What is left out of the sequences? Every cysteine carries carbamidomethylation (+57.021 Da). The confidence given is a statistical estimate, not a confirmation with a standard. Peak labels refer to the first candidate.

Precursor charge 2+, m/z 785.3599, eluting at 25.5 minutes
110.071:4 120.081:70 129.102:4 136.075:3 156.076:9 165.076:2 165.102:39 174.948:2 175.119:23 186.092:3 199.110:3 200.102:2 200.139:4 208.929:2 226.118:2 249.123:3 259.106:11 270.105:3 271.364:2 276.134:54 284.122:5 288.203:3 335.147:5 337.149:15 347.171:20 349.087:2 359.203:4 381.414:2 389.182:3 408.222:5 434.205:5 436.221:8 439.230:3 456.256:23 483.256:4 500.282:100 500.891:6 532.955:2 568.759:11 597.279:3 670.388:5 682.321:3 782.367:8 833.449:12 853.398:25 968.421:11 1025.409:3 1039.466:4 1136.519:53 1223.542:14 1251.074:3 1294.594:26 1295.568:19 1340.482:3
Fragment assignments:
175.119  y1
335.147  y2
597.279  y4
782.367  y6
853.398  y7
968.421  y8
1039.466  y9
568.759  y10^2
1223.542  y11
1294.594  y12
276.134  b2
347.171  b3
434.205  b4
1136.519  b11
259.106  b2-NH3
200.102  internal QA
284.122  internal PAD
120.081  immonium F
136.075  immonium Y
Plausible peptides:
* FQASPADAGQYVCR, probability 99%
Theoretical neutral mass: 1568.7042 Da; Error: +0.7 ppm; Cleavages seen: 11 of 13; Protein match: Basement membrane-specific heparan sulfate proteoglycan core protein (HSPG2, P98160); Position in protein: 2299-2312; Species: Homo sapiens; Neutral mass: 1568.705 Da; Order not shown by the fragments: F1-Q2, G9-Q10

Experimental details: This one is from Homo sapiens. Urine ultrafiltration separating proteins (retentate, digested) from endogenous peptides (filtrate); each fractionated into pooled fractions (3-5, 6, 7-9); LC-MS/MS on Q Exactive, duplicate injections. The experiment used HCD for fragmentation.